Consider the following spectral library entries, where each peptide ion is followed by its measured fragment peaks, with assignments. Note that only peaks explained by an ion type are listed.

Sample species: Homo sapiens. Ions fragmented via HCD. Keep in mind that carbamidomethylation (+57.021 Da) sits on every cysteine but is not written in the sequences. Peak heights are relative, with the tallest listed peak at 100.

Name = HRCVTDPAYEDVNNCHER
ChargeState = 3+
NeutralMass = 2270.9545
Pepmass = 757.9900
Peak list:
peak_mz 1335.527, rel 28, id y10
peak_mz 1172.475, rel 34, id y9
peak_mz 1043.430, rel 57, id y8
peak_mz 937.427, rel 38, id b8
peak_mz 928.402, rel 28, id y7
peak_mz 829.339, rel 55, id y6
peak_mz 769.341, rel 100, id b6
peak_mz 752.320, rel 61, id y12 2+
peak_mz 743.799, rel 9, id y12-NH3 2+
peak_mz 722.317, rel 10, id b12 2+
peak_mz 715.291, rel 26, id y5
peak_mz 672.780, rel 38, id b11 2+
peak_mz 615.273, rel 15, id b10 2+
peak_mz 601.252, rel 11, id y4
peak_mz 550.748, rel 30, id b9 2+
peak_mz 469.222, rel 92, id b8 2+
peak_mz 464.704, rel 10, id y7 2+
peak_mz 433.703, rel 20, id b7 2+
peak_mz 385.174, rel 74, id b6 2+
peak_mz 304.161, rel 12, id y2
peak_mz 175.119, rel 27, id y1
peak_mz 136.076, rel 76, id imm. Y
peak_mz 110.072, rel 69, id imm. H
END
Estimated confidence: 99%

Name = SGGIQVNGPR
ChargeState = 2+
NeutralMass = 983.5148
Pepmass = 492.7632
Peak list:
peak_mz 840.465, rel 7, id y8
peak_mz 783.444, rel 6, id y7
peak_mz 670.362, rel 100, id y6
peak_mz 653.337, rel 31, id y6-NH3
peak_mz 525.277, rel 5, id y5-NH3
peak_mz 443.235, rel 44, id y4
peak_mz 426.209, rel 18, id y4-NH3
peak_mz 425.217, rel 3, id b5-H2O
peak_mz 329.192, rel 19, id y3
peak_mz 315.165, rel 8, id b4
peak_mz 312.166, rel 6, id y3-NH3
peak_mz 299.171, rel 3, id internal GIQ
peak_mz 287.171, rel 31, id a4
peak_mz 272.171, rel 8, id y2
peak_mz 255.145, rel 6, id y2-NH3
peak_mz 242.149, rel 6, id internal IQ
peak_mz 228.134, rel 3, id internal QV
peak_mz 202.082, rel 33, id b3
peak_mz 200.139, rel 4, id internal QV-CO
peak_mz 184.071, rel 3, id b3-H2O
peak_mz 175.119, rel 7, id y1
peak_mz 171.113, rel 4, id internal GI
peak_mz 145.061, rel 13, id b2
peak_mz 143.118, rel 30, id internal GI-CO
peak_mz 117.066, rel 4, id a2
END
Estimated confidence: 99%